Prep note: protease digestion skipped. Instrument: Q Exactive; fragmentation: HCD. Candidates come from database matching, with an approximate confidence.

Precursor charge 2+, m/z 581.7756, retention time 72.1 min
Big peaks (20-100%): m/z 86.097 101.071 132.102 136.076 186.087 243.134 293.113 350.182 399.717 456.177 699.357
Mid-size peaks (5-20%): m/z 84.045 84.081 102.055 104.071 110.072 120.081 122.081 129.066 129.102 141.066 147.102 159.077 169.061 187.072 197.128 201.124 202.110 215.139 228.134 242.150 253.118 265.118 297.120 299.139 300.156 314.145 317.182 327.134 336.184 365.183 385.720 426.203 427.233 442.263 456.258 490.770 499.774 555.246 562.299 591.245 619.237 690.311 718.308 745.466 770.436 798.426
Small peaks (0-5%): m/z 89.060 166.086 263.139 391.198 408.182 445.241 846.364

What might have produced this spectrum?
YEYYVQGQI
Probability correct: 99%

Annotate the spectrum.
- 132.102: y(1)
- 317.182: y(3)
- 445.241: y(4)
- 293.113: b(2)
- 456.177: b(3)
- 619.237: b(4)
- 718.308: b(5)
- 846.364: b(6)
- 242.150: y(2)-H2O
- 243.134: y(2)-NH3
- 300.156: y(3)-NH3
- 427.233: y(4)-H2O
- 265.118: a(2)
- 591.245: a(4)
- 690.311: a(5)
- 314.145: internal QGQ
- 391.198: internal YVQ
- 426.203: internal YYV
- 555.246: internal EYYV
- 84.045: E-H2O immonium
- 86.097: L/I immonium
- 101.071: Q immonium
- 102.055: E immonium
- 136.076: Y immonium